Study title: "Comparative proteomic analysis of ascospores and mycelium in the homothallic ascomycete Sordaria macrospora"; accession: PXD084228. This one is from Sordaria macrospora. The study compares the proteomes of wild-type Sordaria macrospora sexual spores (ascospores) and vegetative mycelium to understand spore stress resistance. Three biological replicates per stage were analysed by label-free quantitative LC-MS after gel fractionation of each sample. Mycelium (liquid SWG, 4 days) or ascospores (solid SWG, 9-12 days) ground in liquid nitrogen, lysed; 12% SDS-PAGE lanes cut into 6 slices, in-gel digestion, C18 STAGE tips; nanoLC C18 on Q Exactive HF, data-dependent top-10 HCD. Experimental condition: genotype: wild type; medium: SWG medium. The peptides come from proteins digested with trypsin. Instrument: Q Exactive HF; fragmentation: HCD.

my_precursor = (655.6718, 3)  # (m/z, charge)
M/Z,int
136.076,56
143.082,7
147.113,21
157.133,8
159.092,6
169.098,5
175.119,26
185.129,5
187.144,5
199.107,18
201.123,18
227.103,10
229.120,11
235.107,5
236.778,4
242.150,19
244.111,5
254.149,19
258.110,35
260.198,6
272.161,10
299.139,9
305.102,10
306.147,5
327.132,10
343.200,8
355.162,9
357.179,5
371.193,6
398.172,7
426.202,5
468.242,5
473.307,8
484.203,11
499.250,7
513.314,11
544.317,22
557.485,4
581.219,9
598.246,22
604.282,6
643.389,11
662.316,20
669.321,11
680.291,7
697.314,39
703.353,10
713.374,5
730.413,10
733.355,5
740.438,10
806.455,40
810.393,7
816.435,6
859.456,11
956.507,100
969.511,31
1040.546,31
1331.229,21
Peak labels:
y8: 956.507
Y immonium: 136.076
internal PEQENV: 697.314
b3: 258.110
internal PEQEN: 598.246
y1: 147.113
b6: 662.316
internal PEQE: 484.203
y7: 859.456
y6: 730.413
internal PEQ: 355.162
a4: 343.200
y4: 473.307
b2: 143.082
b5: 499.250
internal YYA: 398.172
b4: 371.193
y2: 260.198
internal DLQ: 357.179
Top hit: AADLQYYAIPEQENVIK [0.99]
Mods: none | Chemical formula: C89H137N21O29 | Monoisotopic mass: 1963.9891 Da | Share of listed intensity explained: 46% | Backbone bonds with an ion: 11 of 16 | Source protein: Clp R domain-containing protein (SMACR_08097, A0A8S8ZQW4)